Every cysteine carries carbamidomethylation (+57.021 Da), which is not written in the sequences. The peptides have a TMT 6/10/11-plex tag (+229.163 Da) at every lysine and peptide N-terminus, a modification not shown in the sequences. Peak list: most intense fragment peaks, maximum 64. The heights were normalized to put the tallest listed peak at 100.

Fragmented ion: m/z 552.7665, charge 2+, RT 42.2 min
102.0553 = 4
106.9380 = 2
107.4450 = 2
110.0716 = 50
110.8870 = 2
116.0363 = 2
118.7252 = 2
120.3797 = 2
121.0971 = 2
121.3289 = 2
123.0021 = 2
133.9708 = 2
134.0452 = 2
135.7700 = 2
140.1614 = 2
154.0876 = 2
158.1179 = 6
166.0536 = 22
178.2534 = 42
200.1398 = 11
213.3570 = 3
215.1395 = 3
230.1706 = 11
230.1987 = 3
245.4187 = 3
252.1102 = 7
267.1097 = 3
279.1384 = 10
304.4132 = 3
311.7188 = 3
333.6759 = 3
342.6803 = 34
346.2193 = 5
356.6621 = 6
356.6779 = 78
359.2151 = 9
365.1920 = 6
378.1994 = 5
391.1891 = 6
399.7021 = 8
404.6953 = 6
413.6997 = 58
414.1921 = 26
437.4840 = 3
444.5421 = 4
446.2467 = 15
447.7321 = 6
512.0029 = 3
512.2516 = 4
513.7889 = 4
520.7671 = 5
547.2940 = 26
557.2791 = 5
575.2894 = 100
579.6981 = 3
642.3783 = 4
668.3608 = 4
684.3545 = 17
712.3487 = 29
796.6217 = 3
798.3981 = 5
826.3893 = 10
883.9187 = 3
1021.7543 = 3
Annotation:
166.0536  y1 +M[Oxidation]
279.1384  y2 +I
359.2151  b1 +E
446.2467  b2 +S
575.2894  b3 +E
712.3487  b4 +H
356.6779  b4^2
826.3893  b5 +N
413.6997  b5^2
215.1395  y2-CH4SO
557.2791  b3-H2O
404.6953  b5-H2O^2
547.2940  a3
684.3545  a4
798.3981  a5
520.7671  precursor-CH4SO^2
252.1102  internal HN
267.1097  internal EH
365.1920  internal HNI
102.0553  imm E
110.0716  imm H
230.1706  intact tag
Leading candidate: ESEHNIM[Oxidation], probable, 95%
Formula: C42[13C]4H74N11[15N]O17S
Error: +5.8 ppm
Bond coverage: 6 of 6

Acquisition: organism=Desulfitobacterium hafniense DCB-2. The sample was digested using trypsin. Instrument and fragmentation method: Orbitrap Fusion Lumos, HCD.